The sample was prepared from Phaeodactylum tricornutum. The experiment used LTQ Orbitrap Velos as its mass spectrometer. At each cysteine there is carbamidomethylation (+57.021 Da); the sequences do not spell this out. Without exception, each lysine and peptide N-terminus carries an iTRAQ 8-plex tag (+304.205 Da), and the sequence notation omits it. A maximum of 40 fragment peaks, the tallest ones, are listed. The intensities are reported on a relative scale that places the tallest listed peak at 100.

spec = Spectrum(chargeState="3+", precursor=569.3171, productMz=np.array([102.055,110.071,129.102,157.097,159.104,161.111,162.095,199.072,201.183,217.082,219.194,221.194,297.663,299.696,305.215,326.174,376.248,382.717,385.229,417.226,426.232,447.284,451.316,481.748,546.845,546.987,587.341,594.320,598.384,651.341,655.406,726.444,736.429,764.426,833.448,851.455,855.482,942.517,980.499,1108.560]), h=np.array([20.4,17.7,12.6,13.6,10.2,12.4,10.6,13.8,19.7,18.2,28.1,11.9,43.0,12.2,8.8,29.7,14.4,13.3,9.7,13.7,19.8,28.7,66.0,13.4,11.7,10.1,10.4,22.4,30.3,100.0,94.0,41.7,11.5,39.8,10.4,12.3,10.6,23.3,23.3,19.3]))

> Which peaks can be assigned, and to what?
102.055 imm(E), 199.072 internal-SE-H2O, 217.082 internal-SE, 299.696 y2^2, 305.215 cleaved tag, 376.248 b1, 447.284 b2, 451.316 y1, 587.341 b4-CH4SO, 594.320 b3, 598.384 y2, 651.341 b4, 655.406 y3, 726.444 y4, 736.429 a5, 764.426 b5, 833.448 b6-H2O, 851.455 b6, 855.482 y5, 942.517 y6, 980.499 b7, 1108.560 b9

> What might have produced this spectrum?
AAM[Oxidation]GLSEAGFK 0.99

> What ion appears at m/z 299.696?
The signal at m/z 299.696 corresponds to y2^2, namely the last 2 residues (FK), charge 2+.

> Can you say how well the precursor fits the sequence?
The mass error is -2.1 ppm, as the calculated m/z is 569.3183.

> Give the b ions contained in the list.
b1, b2, b3, b4, b5, b6, b7 and b9.